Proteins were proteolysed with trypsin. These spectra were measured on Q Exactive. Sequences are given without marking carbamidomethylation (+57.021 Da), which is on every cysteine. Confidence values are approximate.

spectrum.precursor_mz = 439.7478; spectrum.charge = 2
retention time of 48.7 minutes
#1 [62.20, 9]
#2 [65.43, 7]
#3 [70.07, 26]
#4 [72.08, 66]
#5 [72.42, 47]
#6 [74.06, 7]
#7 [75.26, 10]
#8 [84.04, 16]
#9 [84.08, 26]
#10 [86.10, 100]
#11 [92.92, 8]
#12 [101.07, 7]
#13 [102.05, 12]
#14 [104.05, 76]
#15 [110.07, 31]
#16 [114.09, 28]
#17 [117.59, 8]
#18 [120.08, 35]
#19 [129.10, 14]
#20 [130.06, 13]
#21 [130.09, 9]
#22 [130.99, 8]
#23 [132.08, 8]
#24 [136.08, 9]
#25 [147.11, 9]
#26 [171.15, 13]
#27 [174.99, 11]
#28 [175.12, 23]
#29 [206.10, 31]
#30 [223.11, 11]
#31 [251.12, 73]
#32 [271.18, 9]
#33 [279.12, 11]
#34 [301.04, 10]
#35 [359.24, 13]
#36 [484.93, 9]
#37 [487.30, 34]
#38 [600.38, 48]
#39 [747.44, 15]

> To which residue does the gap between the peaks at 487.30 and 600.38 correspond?
The peaks are 113.08 apart, matching leucine or isoleucine (L/I) with residue mass 113.08.

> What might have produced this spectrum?
  MFLQAIR	99%

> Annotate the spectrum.
mz,ion
84.04,immonium Q-NH3
86.10,immonium L/I
101.07,immonium Q
104.05,immonium M
120.08,immonium F
175.12,y1
251.12,a2
271.18,y2-NH3
279.12,b2
359.24,y3
487.30,y4
600.38,y5
747.44,y6

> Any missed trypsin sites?
No.

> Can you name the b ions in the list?
b2.

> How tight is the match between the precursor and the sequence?
m/z calculated: 439.7495. Resulting error: -3.8 ppm.